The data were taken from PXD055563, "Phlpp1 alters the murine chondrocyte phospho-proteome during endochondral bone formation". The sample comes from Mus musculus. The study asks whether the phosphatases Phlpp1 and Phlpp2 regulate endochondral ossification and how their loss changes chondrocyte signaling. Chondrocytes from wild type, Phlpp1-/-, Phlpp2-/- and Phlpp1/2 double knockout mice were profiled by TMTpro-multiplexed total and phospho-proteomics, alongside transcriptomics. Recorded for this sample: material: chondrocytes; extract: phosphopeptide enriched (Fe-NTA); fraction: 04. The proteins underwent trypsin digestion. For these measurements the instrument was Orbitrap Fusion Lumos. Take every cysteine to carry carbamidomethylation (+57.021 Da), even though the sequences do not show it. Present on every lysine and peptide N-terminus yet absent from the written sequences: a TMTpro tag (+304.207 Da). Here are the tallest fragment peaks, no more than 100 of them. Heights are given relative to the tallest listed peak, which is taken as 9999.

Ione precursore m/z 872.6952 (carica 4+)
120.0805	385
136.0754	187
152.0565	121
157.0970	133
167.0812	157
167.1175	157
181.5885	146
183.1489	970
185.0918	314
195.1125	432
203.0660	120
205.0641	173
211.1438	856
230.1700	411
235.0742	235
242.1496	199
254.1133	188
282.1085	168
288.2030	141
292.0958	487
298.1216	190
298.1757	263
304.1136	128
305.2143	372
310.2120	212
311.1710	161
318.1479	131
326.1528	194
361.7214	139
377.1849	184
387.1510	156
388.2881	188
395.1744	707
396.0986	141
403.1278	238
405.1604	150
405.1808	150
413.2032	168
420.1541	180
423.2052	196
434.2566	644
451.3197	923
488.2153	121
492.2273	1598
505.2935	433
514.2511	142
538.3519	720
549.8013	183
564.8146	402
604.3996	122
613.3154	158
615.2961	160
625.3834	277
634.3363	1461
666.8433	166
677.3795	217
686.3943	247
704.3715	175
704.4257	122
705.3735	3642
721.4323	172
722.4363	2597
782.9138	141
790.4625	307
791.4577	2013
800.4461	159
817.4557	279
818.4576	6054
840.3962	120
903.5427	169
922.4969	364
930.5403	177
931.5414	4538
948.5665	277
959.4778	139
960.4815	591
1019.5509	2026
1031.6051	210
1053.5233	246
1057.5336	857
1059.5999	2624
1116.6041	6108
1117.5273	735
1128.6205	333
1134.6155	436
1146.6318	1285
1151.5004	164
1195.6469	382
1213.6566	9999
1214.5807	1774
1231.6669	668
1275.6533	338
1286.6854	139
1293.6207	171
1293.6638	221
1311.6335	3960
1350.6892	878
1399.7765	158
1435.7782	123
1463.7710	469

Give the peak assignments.
y1 (451.3197) | y2 (538.3519) | y3 (625.3834) | y4 (722.4363) | y4(2+) (361.7214) | y7 (1117.5273) | y8 (1214.5807) | y9 (1311.6335) | b1 (434.2566) | b2 (505.2935) | b3 (634.3363) | b4 (705.3735) | b5 (818.4576) | b6 (931.5414) | b7 (1059.5999) | b8 (1146.6318) | b9 (1293.6638) | b10 (1350.6892) | b11 (1463.7710) | y4-H2O (704.4257) | y5-H3PO4 (791.4577) | y6-H3PO4 (922.4969) | y7-H3PO4 (1019.5509) | y8-H3PO4 (1116.6041) | y9-H3PO4 (1213.6566) | y9-H2O (1293.6207) | b5-H2O (800.4461) | b8-H2O (1128.6205) | b9-H2O (1275.6533) | b10-CH4SO (1286.6854) | b11-CH4SO (1399.7765) | a4 (677.3795) | a5 (790.4625) | a6 (903.5427) | a7 (1031.6051) | a11 (1435.7782) | internal-SP-CO (157.0970) | internal-SP-H2O (167.0812) | internal-PP-CO (167.1175) | internal-PI-CO (183.1489) | internal-SP (185.0918) | internal-PP (195.1125) | internal-DS (203.0660) | internal-M(+15.99)G (205.0641) | internal-PI (211.1438) | internal-SM(+15.99) (235.0742) | internal-LQ (242.1496) | internal-SM(+15.99)G (292.0958) | internal-SPI (298.1757) | internal-TDS (304.1136) | internal-PIV (310.2120) | internal-M(+15.99)GL (318.1479) | internal-PPM (326.1528) | internal-PMS(+79.97) (396.0986) | internal-TTDS (405.1604) | internal-SM(+15.99)GL (405.1808) | internal-DSPI (413.2032) | internal-QSM(+15.99)G (420.1541) | internal-PPPM (423.2052) | cleaved tag (305.2143)

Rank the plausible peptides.
EAEALLQSM(+15.99)GLTTDSPIVPPPMS(+79.97)PSSK [secure]

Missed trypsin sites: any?
None were missed.

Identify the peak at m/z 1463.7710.
The peak at m/z 1463.7710 is assigned to b11, which represents the first 11 residues (EAEALLQSMGL), charge 1+.

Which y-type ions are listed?
y1, y2, y3, y4, y7, y8 and y9.